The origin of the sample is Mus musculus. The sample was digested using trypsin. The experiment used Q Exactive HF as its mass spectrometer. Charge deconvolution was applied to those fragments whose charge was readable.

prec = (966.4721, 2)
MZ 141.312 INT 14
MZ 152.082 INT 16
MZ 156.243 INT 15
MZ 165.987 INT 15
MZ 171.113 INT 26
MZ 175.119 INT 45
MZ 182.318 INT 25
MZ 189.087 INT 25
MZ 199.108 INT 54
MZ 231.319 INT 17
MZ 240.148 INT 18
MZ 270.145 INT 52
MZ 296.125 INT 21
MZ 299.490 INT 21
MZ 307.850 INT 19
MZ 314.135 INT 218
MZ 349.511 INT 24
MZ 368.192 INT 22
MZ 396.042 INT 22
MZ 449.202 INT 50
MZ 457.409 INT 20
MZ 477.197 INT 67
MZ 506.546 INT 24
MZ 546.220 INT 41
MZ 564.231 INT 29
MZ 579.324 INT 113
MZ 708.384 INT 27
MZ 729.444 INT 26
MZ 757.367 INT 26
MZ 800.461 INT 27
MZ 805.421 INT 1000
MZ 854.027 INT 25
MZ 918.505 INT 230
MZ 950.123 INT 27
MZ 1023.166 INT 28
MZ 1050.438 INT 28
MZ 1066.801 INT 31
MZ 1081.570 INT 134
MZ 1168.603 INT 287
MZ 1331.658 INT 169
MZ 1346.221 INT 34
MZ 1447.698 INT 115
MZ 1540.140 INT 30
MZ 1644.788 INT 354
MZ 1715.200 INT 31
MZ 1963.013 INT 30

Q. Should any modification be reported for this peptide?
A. Negative.

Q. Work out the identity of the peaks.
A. y7+ = 805.421, y14+ = 1644.788, y10+ = 1168.603, y8+ = 918.505, int PTD = 314.135, y11+ = 1331.658, y9+ = 1081.570, y5+ = 579.324, int PTDY = 477.197, int PT = 199.108, b3-H2O+ = 270.145, y1+ = 175.119, int PTDYS = 564.231, int PT-CO = 171.113, b2+ = 189.087, int PTD-H2O = 296.125

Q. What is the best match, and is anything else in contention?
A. TSVPTDYSYLPEGSFIR
Estimated probability: 99%
Other contenders: none close

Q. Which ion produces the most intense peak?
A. Ion: y7+. m/z: 805.421. Corresponds to the last 7 residues (PEGSFIR), charge 1+.

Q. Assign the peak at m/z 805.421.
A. At m/z 805.421 the ion is y7+, which denotes the last 7 residues (PEGSFIR), charge 1+.